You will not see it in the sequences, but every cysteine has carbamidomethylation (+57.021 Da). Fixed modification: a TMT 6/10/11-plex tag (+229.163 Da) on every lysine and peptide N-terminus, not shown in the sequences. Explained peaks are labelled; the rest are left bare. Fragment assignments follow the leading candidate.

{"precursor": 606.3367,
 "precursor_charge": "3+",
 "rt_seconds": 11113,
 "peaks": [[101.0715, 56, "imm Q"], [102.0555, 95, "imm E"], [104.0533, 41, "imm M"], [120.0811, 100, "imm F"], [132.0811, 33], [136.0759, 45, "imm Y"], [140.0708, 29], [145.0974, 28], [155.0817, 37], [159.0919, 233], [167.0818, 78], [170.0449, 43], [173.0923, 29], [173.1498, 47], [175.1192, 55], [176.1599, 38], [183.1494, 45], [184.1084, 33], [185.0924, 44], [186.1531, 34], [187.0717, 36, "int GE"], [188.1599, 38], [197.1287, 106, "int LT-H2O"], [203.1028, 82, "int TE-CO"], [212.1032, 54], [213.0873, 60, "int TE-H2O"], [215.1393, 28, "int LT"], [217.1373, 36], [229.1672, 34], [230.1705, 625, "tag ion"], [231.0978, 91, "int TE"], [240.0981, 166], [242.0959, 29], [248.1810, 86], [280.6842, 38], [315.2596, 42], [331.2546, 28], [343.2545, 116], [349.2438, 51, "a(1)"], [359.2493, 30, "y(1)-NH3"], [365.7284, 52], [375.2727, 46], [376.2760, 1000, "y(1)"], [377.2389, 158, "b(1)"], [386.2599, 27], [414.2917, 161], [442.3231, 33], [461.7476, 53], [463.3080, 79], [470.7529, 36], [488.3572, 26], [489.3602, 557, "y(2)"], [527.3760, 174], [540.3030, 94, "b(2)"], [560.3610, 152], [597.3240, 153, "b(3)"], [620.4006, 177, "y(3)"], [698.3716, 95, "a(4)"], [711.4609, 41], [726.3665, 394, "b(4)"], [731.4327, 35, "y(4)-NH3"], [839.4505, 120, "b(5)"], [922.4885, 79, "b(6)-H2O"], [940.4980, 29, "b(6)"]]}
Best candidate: FYGELTEQMIK 99%
Modifications: only the fixed ones | Chemical formula: C78[13C]8H135N15[15N]2O23S | Intensity explained: 65% | Cleavages seen: 9 of 10 | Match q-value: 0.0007 | Protein match: Phosphoribulokinase, chloroplastic (EMIHUDRAFT_432636, R1E1E6) | Location: 332-342 | Residues the ladder does not order: E7-Q8

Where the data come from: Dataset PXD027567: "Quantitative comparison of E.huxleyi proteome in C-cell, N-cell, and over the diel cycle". The sample under study is from Emiliania huxleyi. The sample was digested using trypsin. Instrument and fragmentation method: Q Exactive HF, HCD.